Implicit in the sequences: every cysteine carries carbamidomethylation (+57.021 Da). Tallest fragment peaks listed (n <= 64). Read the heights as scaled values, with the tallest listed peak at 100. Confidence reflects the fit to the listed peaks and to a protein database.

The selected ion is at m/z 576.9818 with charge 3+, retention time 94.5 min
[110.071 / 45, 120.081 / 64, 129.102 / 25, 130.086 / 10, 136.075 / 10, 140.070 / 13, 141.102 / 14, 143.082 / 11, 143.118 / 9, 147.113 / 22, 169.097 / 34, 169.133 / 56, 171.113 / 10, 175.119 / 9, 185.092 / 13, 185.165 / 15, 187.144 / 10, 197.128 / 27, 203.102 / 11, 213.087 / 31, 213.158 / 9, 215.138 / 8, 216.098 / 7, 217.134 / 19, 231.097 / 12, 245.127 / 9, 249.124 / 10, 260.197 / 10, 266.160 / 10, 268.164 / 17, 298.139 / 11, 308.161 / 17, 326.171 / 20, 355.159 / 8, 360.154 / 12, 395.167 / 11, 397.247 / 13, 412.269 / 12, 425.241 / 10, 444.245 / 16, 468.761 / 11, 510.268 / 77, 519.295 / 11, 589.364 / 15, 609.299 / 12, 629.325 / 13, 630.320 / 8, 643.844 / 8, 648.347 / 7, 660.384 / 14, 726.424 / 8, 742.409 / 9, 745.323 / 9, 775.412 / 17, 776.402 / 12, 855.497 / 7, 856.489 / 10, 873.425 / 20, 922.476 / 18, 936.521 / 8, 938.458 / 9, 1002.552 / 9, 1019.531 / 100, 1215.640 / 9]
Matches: {"ETIVAPVPFDFTHKK": "high, 99%"}
Mods: none | Cleavages seen: 9 of 14 | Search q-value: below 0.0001 | From protein: Elongation factor G, mitochondrial (Gfm1, Q8K0D5)
Labelled peaks:
[110.071 / 45 (Imm-H), 120.081 / 64 (Imm-F), 129.102 / 25 (y1-18), 130.086 / 10 (y1-17), 136.075 / 10 (n/a), 140.070 / 13 (n/a), 141.102 / 14 (internal AP-28), 143.082 / 11 (n/a), 143.118 / 9 (internal VA-28), 147.113 / 22 (y1), 169.097 / 34 (internal AP), 169.133 / 56 (internal PV-28), 171.113 / 10 (internal VA), 175.119 / 9 (n/a), 185.092 / 13 (n/a), 185.165 / 15 (internal IV-28), 187.144 / 10 (internal TI-28), 197.128 / 27 (internal PV), 203.102 / 11 (a2), 213.087 / 31 (b2-18), 213.158 / 9 (internal IV), 215.138 / 8 (internal TI), 216.098 / 7 (n/a), 217.134 / 19 (internal PF-28), 231.097 / 12 (b2), 245.127 / 9 (internal PF), 249.124 / 10 (internal FT), 260.197 / 10 (n/a), 266.160 / 10 (internal HK), 268.164 / 17 (internal VAP), 298.139 / 11 (n/a), 308.161 / 17 (n/a), 326.171 / 20 (b3-18), 355.159 / 8 (n/a), 360.154 / 12 (internal PFD), 395.167 / 11 (n/a), 397.247 / 13 (n/a), 412.269 / 12 (y3), 425.241 / 10 (b4-18), 444.245 / 16 (n/a), 468.761 / 11 (n/a), 510.268 / 77 (y8^2+), 519.295 / 11 (n/a), 589.364 / 15 (n/a), 609.299 / 12 (n/a), 629.325 / 13 (n/a), 630.320 / 8 (n/a), 643.844 / 8 (y11^2+), 648.347 / 7 (n/a), 660.384 / 14 (y5), 726.424 / 8 (n/a), 742.409 / 9 (n/a), 745.323 / 9 (n/a), 775.412 / 17 (y6), 776.402 / 12 (n/a), 855.497 / 7 (n/a), 856.489 / 10 (n/a), 873.425 / 20 (n/a), 922.476 / 18 (y7), 936.521 / 8 (b9-18), 938.458 / 9 (n/a), 1002.552 / 9 (n/a), 1019.531 / 100 (y8), 1215.640 / 9 (y10)]

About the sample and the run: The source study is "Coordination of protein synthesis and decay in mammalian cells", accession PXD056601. Biological source: Mus musculus. The sample was digested using trypsin. Precursors were fragmented using HCD; instrument: Orbitrap Exploris 480.